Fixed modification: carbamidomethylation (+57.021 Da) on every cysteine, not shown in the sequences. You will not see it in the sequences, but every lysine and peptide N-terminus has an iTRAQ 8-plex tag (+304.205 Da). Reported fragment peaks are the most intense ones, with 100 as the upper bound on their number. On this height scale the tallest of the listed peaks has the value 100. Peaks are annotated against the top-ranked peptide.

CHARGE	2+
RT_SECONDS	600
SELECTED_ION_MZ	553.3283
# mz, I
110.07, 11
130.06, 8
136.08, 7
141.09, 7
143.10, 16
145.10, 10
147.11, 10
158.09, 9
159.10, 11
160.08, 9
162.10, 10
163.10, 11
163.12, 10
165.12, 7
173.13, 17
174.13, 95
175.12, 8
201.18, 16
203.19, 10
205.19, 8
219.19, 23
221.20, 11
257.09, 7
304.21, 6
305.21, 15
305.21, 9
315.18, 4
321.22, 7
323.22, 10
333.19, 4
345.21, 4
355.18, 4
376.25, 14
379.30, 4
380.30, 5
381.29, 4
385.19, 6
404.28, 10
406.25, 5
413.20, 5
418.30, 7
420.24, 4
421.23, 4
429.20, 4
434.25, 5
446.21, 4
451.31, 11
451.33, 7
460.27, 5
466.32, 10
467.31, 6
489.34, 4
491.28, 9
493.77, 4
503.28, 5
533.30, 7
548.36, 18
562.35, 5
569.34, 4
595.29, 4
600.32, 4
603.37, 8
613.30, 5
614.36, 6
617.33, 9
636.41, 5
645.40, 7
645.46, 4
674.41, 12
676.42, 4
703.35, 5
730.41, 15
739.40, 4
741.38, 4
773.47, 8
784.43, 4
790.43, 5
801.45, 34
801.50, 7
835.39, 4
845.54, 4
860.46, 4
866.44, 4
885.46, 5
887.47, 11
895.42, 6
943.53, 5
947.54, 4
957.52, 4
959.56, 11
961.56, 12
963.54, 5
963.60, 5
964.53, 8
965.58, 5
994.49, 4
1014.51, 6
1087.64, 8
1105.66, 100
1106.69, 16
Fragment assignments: [(175.12, "y1 +R"), (617.33, "y6"), (730.41, "y7 +L"), (376.25, "b1 +A"), (603.37, "b3 +LN"), (674.41, "b4 +A"), (773.47, "b5 +V"), (158.09, "y1-NH3"), (1105.66, "parent"), (305.21, "cleaved tag")]
Putative IDs:
  ALNAVASR (probable, 90%)
Modifications: only the fixed ones | Elemental formula: C40[13C]7H84N15[15N]O14 | Calculated mass: 1104.6558 Da | Mass error: -12.4 ppm | Share of listed intensity explained: 20% | Bond coverage: 6 of 7 | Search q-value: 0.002 | Neutral mass: 1104.642 Da | Order not fixed by the main ion series: A6-S7

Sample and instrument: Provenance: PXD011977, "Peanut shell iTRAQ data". The material is from Arachis hypogaea. Sample conditions: run type: fraction series; material: shell; extract: high-pH reversed-phase peptide fraction; itraq channels: mixed treatment conditions. Proteins were proteolysed with trypsin. What were the spectra measured on? TripleTOF 5600.